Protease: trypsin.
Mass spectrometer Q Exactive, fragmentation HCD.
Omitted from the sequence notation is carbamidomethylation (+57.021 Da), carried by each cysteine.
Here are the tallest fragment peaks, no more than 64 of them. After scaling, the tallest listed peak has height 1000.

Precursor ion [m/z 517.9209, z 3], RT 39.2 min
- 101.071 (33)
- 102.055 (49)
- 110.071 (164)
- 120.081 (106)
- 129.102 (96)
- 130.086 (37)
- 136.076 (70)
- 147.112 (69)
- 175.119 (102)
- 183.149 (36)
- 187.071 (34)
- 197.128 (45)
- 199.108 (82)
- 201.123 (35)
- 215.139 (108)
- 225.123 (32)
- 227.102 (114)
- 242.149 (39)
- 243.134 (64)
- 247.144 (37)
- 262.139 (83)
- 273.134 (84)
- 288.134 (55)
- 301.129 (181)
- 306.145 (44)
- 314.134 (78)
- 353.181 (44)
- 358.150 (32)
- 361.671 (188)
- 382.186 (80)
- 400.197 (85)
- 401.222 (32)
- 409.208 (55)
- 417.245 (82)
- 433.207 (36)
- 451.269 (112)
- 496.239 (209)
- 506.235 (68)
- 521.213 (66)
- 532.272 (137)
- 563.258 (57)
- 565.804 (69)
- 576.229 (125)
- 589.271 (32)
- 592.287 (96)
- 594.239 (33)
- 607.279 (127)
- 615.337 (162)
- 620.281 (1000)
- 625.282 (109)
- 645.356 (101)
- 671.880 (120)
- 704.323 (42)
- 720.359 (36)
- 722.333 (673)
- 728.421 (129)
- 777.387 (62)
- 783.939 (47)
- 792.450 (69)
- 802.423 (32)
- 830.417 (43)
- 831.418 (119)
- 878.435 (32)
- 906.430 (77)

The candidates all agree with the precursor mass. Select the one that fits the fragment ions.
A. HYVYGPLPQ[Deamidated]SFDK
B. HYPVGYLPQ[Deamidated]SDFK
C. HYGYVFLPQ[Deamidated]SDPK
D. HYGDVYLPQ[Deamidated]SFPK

Candidate A.

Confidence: 0.99
Interpreted peaks: 147.112 -> y1, 262.139 -> y2, 409.208 -> y3, 496.239 -> y4, 625.282 -> y5, 722.333 -> y6, 361.671 -> y6++, 301.129 -> b2, 400.197 -> b3, 563.258 -> b4, 620.281 -> b5, 830.417 -> b7, 129.102 -> y1-H2O, 130.086 -> y1-NH3, 704.323 -> y6-H2O, 382.186 -> b3-H2O, 273.134 -> a2, 592.287 -> a5, 802.423 -> a7, 199.108 -> internal PQ[Deamidated]-CO, 227.102 -> internal PQ[Deamidated], 314.134 -> internal PQ[Deamidated]S, 576.229 -> internal PQ[Deamidated]SFD, 110.071 -> imm H, 120.081 -> imm F, 136.076 -> imm Y